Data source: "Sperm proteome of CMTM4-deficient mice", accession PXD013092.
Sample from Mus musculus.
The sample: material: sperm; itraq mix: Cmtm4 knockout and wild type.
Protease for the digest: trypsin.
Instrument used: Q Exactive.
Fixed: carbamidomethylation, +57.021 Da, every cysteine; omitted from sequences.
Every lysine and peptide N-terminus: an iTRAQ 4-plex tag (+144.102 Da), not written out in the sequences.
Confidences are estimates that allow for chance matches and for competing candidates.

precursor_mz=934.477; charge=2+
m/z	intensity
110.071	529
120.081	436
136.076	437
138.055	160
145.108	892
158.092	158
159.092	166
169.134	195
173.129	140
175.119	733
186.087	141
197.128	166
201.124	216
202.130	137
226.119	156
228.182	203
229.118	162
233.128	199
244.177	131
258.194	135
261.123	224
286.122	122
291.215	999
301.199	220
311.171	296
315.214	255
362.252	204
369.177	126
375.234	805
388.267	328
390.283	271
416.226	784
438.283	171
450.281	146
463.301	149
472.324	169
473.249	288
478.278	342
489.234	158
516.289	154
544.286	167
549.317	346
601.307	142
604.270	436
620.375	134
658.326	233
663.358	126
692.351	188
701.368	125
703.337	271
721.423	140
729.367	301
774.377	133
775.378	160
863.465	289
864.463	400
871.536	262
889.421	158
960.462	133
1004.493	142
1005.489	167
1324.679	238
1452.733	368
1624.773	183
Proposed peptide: VGDGAGGAFQPYLDSLR picked at isotope +1
P(correct): 85%
Alternatives: VGDGAGGAFQ(deam)PYLDSLR - 5%
A deamidated peptide is hard to tell from a heavier isotope of the unmodified one.
Calculated monoisotopic mass: 1865.9394 Da | Matched intensity: 44% | Organism: Mus musculus | Neutral mass: 1866.939 Da (M+1 peak)
Peak assignments (top candidate): 120.081 is immonium F, 136.076 is immonium Y, 145.108 is cleaved tag, 158.092 is y1-NH3, 175.119 is y1, 186.087 is internal GAG, 244.177 is b1, 301.199 is b2, 375.234 is y3, 416.226 is b3, 473.249 is b4, 489.234 is internal PYLD, 516.289 is a5, 544.286 is b5, 601.307 is b6, 658.326 is b7, 701.368 is a8, 729.367 is b8, 775.378 is y15-NH3^2, 863.465 is y7, 864.463 is y7 M+1, 1004.493 is b10, 1005.489 is b10 M+1